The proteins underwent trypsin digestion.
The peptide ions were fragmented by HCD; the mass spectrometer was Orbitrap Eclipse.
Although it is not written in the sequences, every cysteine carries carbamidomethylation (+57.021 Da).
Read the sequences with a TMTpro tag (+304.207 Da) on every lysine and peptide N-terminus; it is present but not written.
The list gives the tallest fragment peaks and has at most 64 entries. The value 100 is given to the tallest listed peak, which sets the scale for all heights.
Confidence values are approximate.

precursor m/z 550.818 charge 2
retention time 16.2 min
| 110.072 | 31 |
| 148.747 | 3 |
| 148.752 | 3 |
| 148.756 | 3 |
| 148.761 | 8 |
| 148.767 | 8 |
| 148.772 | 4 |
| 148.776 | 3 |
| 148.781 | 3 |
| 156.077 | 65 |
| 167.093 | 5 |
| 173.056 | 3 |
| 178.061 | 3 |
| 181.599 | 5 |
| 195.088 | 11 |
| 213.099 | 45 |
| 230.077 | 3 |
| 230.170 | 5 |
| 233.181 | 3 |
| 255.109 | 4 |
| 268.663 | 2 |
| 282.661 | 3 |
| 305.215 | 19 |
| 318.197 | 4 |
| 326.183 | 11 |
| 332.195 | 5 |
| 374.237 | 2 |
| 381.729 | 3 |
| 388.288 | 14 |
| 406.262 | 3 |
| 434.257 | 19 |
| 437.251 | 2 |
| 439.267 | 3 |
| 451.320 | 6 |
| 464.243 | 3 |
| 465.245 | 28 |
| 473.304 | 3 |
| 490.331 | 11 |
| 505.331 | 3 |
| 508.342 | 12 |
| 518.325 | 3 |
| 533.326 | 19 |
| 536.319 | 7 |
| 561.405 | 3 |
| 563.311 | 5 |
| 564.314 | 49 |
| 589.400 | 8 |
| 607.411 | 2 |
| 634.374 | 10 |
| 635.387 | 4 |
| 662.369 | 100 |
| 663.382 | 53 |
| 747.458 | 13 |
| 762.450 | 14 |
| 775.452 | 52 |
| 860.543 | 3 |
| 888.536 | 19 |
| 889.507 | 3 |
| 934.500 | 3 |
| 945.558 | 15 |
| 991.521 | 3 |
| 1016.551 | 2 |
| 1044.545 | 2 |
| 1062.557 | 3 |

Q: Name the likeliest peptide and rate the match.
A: EVEILGH [highly likely]

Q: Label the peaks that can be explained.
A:
156.077,y1
213.099,y2
326.183,y3
439.267,y4
434.257,b1
533.326,b2
662.369,b3
775.452,b4
888.536,b5
945.558,b6
195.088,y2-H2O
406.262,a1
505.331,a2
634.374,a3
747.458,a4
860.543,a5
110.072,immonium H
305.215,cleaved tag